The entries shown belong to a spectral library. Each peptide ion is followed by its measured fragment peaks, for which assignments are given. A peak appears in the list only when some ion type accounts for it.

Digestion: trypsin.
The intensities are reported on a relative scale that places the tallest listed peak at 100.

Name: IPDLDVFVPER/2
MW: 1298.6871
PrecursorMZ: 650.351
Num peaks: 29
120.081 6 imm(F)
175.119 27 y1
183.149 18 a2
185.092 22 int. PD-28
201.123 8 int. DL-28
211.144 14 b2
213.087 100 int. PD
215.103 2 int. DV
227.102 3 int. PE
229.118 7 int. DL
247.144 2 int. VF
298.175 2 a3
326.171 54 b3
344.144 7 int. DLD
362.172 6 int. DVF
384.186 22 y3-17
401.214 65 y3
441.197 66 int. PDLD
500.283 29 y4
540.268 16 int. PDLDV
554.280 6 b5
593.807 8 y10^2
647.351 98 y5
687.331 8 int. PDLDVF
746.420 52 y6
861.447 68 y7
974.531 44 y8
1089.557 56 y9
1186.615 23 y10
Confidence: 0.99

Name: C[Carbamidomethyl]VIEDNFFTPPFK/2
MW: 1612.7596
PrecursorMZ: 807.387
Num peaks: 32
120.081 8 imm(F)
129.102 2 y1-18
130.086 2 y1-17
133.043 10 a1
147.113 5 y1
215.139 1 int. IE-28
232.111 100 a2
243.134 2 int. IE
245.128 1 int. PF
260.106 46 b2
294.182 1 y2
342.182 1 int. PPF
345.194 2 a3
360.193 11 y6-17^2
373.187 9 b3
374.196 1 b3 13C
391.233 11 y3
470.277 5 y4-18
488.287 88 y4
502.227 1 b4
506.194 1 int. EDNF
571.328 2 y5-18
589.334 10 y5
617.255 1 b5
736.400 5 y6
861.350 1 b7-17
883.469 2 y7
997.514 6 y8
1112.540 6 y9
1241.584 11 y10
1354.665 13 y11
1355.673 13 y11 13C
Confidence: 0.99